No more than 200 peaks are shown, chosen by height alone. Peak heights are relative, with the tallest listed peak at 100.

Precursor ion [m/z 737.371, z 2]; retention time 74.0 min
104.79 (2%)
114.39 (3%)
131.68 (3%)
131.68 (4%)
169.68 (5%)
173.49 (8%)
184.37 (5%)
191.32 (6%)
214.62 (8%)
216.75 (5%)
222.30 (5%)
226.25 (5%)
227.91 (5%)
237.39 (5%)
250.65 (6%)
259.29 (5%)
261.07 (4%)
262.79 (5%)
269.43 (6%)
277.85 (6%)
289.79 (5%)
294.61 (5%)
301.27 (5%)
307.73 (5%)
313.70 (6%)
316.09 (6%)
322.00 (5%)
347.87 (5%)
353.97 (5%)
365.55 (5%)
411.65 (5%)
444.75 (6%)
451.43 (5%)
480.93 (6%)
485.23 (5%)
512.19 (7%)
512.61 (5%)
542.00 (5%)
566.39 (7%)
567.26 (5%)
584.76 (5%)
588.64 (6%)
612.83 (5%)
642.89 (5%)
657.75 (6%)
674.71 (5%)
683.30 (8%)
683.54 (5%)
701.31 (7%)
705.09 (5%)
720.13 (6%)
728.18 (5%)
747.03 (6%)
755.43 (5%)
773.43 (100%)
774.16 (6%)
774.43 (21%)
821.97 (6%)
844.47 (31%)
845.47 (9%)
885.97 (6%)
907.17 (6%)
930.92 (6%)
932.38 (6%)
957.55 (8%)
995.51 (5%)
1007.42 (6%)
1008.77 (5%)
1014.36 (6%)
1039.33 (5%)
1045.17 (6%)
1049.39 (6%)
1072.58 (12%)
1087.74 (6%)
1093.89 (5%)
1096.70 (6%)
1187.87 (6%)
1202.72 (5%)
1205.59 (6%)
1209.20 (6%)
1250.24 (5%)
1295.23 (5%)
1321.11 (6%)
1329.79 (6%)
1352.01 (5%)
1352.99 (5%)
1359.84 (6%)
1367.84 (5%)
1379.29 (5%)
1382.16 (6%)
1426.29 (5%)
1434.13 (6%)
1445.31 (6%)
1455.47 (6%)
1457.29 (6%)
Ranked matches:
  GGTDADLAPPAGYLR (probable, 90%)
Modifications: none | Calculated monoisotopic mass: 1472.7260 Da | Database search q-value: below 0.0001 | Protein: RNA 3'-terminal-phosphate cyclase (ATP) (CHLRE_01g053288v5, A0A2K3E872) | Protein positions: 150-164 | Precursor neutral mass: 1472.727 Da
Marked peaks:
- 773.43: y(7)
- 844.47: y(8)
- 774.43: y(7) isotope
- 1072.58: y(10)
- 845.47: y(8) isotope
- 683.30: b(8)-H2O
- 957.55: y(9)
- 701.31: b(8)

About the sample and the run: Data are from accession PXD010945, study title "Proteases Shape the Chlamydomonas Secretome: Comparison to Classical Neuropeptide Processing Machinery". Derived from Chlamydomonas reinhardtii. Sample details: material: soluble secretome of mating gametes; extract: SDS-PAGE gel slice, tryptic digest. The peptides come from proteins digested with trypsin. These spectra were measured on Orbitrap Fusion.